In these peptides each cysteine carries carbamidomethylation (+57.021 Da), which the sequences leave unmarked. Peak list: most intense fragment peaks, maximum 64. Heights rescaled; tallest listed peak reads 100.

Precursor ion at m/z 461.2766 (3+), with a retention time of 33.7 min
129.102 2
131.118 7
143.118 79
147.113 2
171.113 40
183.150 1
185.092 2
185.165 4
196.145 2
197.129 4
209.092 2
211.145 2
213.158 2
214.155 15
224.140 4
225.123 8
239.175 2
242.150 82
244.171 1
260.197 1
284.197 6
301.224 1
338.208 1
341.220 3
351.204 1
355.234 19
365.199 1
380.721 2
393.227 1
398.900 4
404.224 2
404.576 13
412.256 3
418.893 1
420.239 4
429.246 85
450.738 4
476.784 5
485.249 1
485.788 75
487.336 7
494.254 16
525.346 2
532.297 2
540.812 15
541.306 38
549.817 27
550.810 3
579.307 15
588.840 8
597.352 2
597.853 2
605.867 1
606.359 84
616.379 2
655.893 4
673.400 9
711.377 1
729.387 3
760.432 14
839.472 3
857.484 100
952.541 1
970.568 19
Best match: AVLQLPSGEARLK
Probability: 99%
Chemical formula: C61H108N18O18; Monoisotopic mass: 1380.8089 Da; Error: -0.7 ppm; Share of listed intensity explained: 89%; Bonds covered: 11 of 12; Order taken from the database: A10-R11
Interpreted peaks: 857.484 is y8; 429.246 is y8^2+; 606.359 is y11^2+; 242.150 is internal LQ; 143.118 is a2; 485.788 is y9^2+; 171.113 is b2; 541.306 is y10-NH3^2+; 549.817 is y10^2+; 355.234 is internal LQL; 970.568 is y9; 540.812 is y10-H2O^2+; 214.155 is internal LQ-CO; 760.432 is y7; 404.576 is y11^3+; 673.400 is y6; 487.336 is y4; 284.197 is b3; 476.784 is y9-H2O^2+; 655.893 is y12^2+; 420.239 is y8-H2O^2+; 185.165 is internal VL-CO; 839.472 is y8-H2O; 412.256 is b4; 341.220 is internal VLQ; 213.158 is internal VL; 380.721 is y7^2+; 597.853 is y11-H2O^2+ isotope; 129.102 is y1-H2O; 147.113 is y1; 616.379 is y5; 211.145 is internal LP; 185.092 is internal PS; 597.352 is y11-H2O^2+; 244.171 is y4^2+; 183.150 is internal LP-CO; 260.197 is y2

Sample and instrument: Sample conditions: run type: standard. The method of fragmentation was HCD. Source: synthetic peptides.